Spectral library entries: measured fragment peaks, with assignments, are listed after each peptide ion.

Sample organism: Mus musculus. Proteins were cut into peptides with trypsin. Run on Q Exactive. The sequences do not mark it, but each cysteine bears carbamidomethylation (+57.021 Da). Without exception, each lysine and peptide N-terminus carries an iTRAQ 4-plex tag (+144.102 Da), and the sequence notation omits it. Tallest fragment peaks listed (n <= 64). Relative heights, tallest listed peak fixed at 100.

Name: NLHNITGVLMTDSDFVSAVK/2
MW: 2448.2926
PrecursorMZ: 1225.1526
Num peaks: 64
110.071 10 immonium H
120.081 10 immonium F
145.109 21 cleaved tag
200.140 4 int(NI-CO)
217.082 3 int(TD)
228.134 4 int(NI)
228.181 4
231.157 7 a1
233.095 4 int(MT)
246.193 4
251.149 9 int(LH)
252.109 18 int(HN)
258.144 8 int(TGV)
259.152 51 b1
270.181 4 int(GVL)
291.214 84 y1
318.092 3 int(DSD)
342.179 4
344.241 12 a2
347.181 8
348.165 4
365.193 14 int(LHN)
371.229 6 int(ITGV)
372.235 44 b2
390.283 41 y2
401.130 5
406.241 4
419.140 9 int(TDSD)
438.743 4
447.749 9
461.320 28 y3
464.273 4
477.278 3
481.300 46 a3
483.787 3
489.233 7
497.283 8
509.294 44 b3
530.342 5 y4-H2O
532.170 4
548.352 51 y4
550.181 6
553.825 5
576.324 4
578.316 5
595.340 13 a4
606.313 5 b4-NH3
622.334 6
623.338 100 b4
647.420 12 y5
708.425 7 a5
736.423 31 b5
794.490 20 y6
819.461 10 b6-H2O
837.468 4 b6
876.477 5 b7-H2O
894.489 18 b7
909.518 4 y7
965.566 7 a8
993.562 14 b8
996.541 9 y8
1106.642 7 b9
1111.577 3 y9
1181.576 7
Confidence: 0.99

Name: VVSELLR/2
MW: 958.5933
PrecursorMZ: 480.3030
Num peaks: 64
101.071 4
102.055 5 immonium E
104.053 4
110.071 8
112.087 4 immonium R-NH3
120.081 16
130.065 4
136.076 10
145.108 69 cleaved tag
145.114 9
156.113 4
158.092 15 y1-NH3
159.092 4
175.119 65 y1
199.180 4
216.182 10 a1
217.082 6
227.176 4
228.052 4
244.177 16 b1
246.156 4
258.193 7
264.183 22
271.176 15 y2-NH3
288.203 5 y2
291.215 16
292.178 45
298.140 6 int(VSE-H2O)
298.662 5
316.149 6 int(VSE)
330.165 12 int(SEL)
343.245 7 b2
349.200 5
361.184 14
367.210 25
378.247 5
384.261 5 y3-NH3
401.287 20 y3
412.268 4 b3-H2O
415.218 4
429.234 6 int(VSEL)
430.278 6 b3
434.288 5
462.286 5
473.283 4
506.239 4
517.274 4
527.258 5
530.331 5 y4
541.312 8 b4-H2O
545.271 6
559.321 30 b4
576.258 4
584.352 6
590.274 7
592.250 8
617.362 32 y5
632.355 4
635.282 5
672.406 12 b5
715.387 5
716.431 80 y6
734.352 4
815.500 100
Confidence: 0.99

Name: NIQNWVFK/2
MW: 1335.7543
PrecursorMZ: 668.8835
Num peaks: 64
101.071 6 immonium Q
110.071 14
120.081 18 immonium F
130.065 7
136.076 36
145.108 51 cleaved tag
145.114 7
158.092 7
159.092 24 immonium W
175.119 36
212.103 5
225.123 5
228.182 9
230.113 10
231.157 12 a1
243.108 8 int(QN)
258.194 7
259.152 72 b1
291.214 89 y1
292.178 7
301.129 8 int(NW)
302.194 7
325.188 6
326.171 6
330.189 8
344.242 11 a2
361.198 42
362.252 39
372.236 29 b2
387.211 6
389.262 7
405.262 5
429.188 6 int(QNW)
438.283 100 y2
459.268 7
472.299 8 a3
477.280 13
500.294 22 b3
515.269 14
533.322 9
537.352 32 y3
551.367 5
586.342 5 a4
614.338 31 b4
624.349 13
645.351 7
660.383 7
723.431 17 y4
755.392 12
772.421 9 a5
800.417 13 b5
804.365 5
822.426 6
837.474 15 y5
866.421 5
870.461 5
899.483 6 b6
948.508 9 y6-NH3
965.533 10 y6
1007.510 6
1045.503 6
1078.630 6
1135.562 6
1192.565 35
Confidence: 0.99

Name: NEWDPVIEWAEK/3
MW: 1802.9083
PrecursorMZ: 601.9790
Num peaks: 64
102.055 12 immonium E
120.081 14
130.065 6
132.081 4
136.076 18
145.109 12 cleaved tag
159.092 37 immonium W
169.133 6 int(PV-CO)
170.060 4
175.119 10
183.149 4
197.128 5 int(PV)
199.071 3
201.123 4
211.144 4
213.086 4 int(DP)
215.139 7 int(IE-CO)
217.082 5
228.183 4
233.092 5
241.082 6
243.133 7 int(IE)
246.156 3
259.153 12 b1
270.124 3
291.215 46 y1
298.119 3
330.676 3 y4-NH3++
348.236 4
372.238 20
388.195 10 b2
393.680 6
402.247 15 y2-H2O
404.299 4
420.258 24 y2
466.220 4
469.289 4
487.336 5
488.250 4
489.292 3
491.295 42 y3
546.274 4
554.380 5
574.275 12 b3
582.374 29
605.339 4
671.291 6 b4-H2O
675.374 4
677.375 24 y4
687.298 6
689.302 100 b4
717.443 5
745.436 7
786.354 17 b5
788.408 10 y5-H2O
806.420 15 y5
814.455 9
857.428 5 a6
885.420 27 b6
919.502 10 y6
961.510 4
998.508 4 b7
1090.555 4
1127.544 4 b8
Confidence: 0.99

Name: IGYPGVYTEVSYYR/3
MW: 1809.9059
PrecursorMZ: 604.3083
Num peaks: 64
101.071 10
104.053 8
110.071 100
120.081 23
130.065 14
136.076 96 immonium Y
145.108 29 cleaved tag
156.077 15
158.092 15 y1-NH3
159.092 79
163.118 10
170.060 8
175.119 65 y1
232.141 8
247.108 10
257.124 8
258.193 13 b1
271.177 8
288.202 11
291.215 37
316.129 10
321.155 11 y2-NH3
331.173 9
345.226 9
378.247 11
420.711 14
434.219 17
450.283 30 a3
458.309 10
462.213 50
473.248 17
478.279 61 b3
501.246 10 y3
520.289 8
544.320 29
547.303 14
573.293 15
575.298 49
578.273 15
588.278 35 y4
592.324 20
614.340 11 b5-H2O
632.352 54 b5
636.365 9
657.405 50
675.362 11
687.347 40 y5
701.357 9
703.359 77
703.427 16 a6
704.337 16
731.421 31 b6
768.435 11
786.448 67
812.422 9
816.389 23 y6
817.408 12
840.416 8
917.435 27 y7
949.523 8
972.527 64
1062.597 8
1080.501 11 y8
1109.586 12
Confidence: 0.99

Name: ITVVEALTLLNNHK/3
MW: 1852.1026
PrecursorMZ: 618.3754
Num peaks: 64
104.053 10
110.071 15 immonium H
120.081 36
136.076 56
145.109 33 cleaved tag
159.092 8
173.128 7 int(TV-CO)
175.119 24
187.144 11 int(LT-CO)
197.129 12 int(LT-H2O)
201.123 14 int(TV)
214.640 7 y2++
215.139 13 int(LT)
223.108 8
228.182 10
229.118 12 int(VE)
230.198 7 a1
258.193 22 b1
268.165 9
271.662 6 y3++
276.166 9
291.215 69 y1
328.683 10 y4++
343.714 10
359.241 19 b2
362.252 8
371.277 29
379.232 9
385.225 11 y5++
403.229 9
404.300 6
414.283 12
428.274 46 y2
430.314 10 a3
440.299 8 b3-H2O
441.768 7 y6++
458.310 60 b3
470.346 71
477.294 17
486.298 15
516.314 22
525.290 9 y3-NH3
542.318 24 y3
557.379 48 b4
583.431 35
631.340 9
639.334 22 y4-NH3
656.360 47 y4
686.421 97 b5
718.373 14
752.419 14 y5-NH3
757.458 100 b6
769.444 40 y5
775.395 60
829.499 11
865.501 10 y6-NH3
870.543 19 b7
882.528 21 y6
887.285 20
938.456 11
953.580 31 b8-H2O
958.322 7
966.553 9 y7-NH3
983.577 25 y7
Confidence: 0.99